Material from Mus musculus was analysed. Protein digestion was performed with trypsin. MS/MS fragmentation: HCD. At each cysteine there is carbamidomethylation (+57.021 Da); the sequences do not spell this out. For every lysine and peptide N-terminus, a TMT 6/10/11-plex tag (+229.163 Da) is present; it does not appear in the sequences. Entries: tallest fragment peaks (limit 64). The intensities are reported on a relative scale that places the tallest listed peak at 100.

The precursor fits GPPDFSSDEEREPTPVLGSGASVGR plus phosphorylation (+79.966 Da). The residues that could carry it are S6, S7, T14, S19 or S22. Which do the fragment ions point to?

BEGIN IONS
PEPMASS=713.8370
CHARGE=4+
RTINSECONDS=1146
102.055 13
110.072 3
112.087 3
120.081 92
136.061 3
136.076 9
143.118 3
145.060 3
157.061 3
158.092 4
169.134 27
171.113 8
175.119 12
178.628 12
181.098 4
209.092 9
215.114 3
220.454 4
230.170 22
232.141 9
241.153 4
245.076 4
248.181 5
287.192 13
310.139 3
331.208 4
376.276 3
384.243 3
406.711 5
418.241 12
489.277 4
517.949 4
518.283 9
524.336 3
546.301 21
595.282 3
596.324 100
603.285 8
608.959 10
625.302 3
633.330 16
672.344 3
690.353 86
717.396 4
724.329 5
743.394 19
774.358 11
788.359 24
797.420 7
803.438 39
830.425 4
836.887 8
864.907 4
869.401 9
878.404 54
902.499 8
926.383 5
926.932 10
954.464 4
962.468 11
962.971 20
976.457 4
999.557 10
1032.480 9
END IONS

A modification at T14 accounts for y(7) at 633.330, y(8) at 690.353 and y(9) at 803.438, whereas one at S19 does not. b(12)++ at 788.359, b(13)++ at 836.887 and b(8) at 1032.480 can be matched with the modification on T14, but not with it on S7. Compatible with b(12)++ at 788.359, b(13)++ at 836.887 and b(8) at 1032.480: T14. Not compatible: S6. T14 bears the modification, and the peptide is GPPDFSSDEEREPT[Phospho]PVLGSGASVGR.

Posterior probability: 99%
Fragment ions: immonium E 102.055, immonium R-NH3 112.087, immonium F 120.081, int(LG-CO) 143.118, int(GS) 145.060, y(1)-NH3 158.092, int(LG) 171.113, y(1) 175.119, y(2)-NH3 215.114, intact tag 230.170, y(2) 232.141, int(DE) 245.076, b(1) 287.192, int(PPD) 310.139, y(3) 331.208, b(2) 384.243, y(4) 418.241, y(5) 489.277, y(6) 546.301, b(4) 596.324, y(7) 633.330, y(8)-H2O 672.344, y(8) 690.353, b(5) 743.394, b(12)++ 788.359, y(16)-H3PO4++ 797.420, y(9) 803.438, b(6) 830.425, b(13)++ 836.887, b(14)-H3PO4++ 878.404, y(10) 902.499, b(15)-H3PO4++ 926.932, y(19)-H3PO4++ 962.971, b(16)-H3PO4++ 976.457, y(11) 999.557, b(8) 1032.480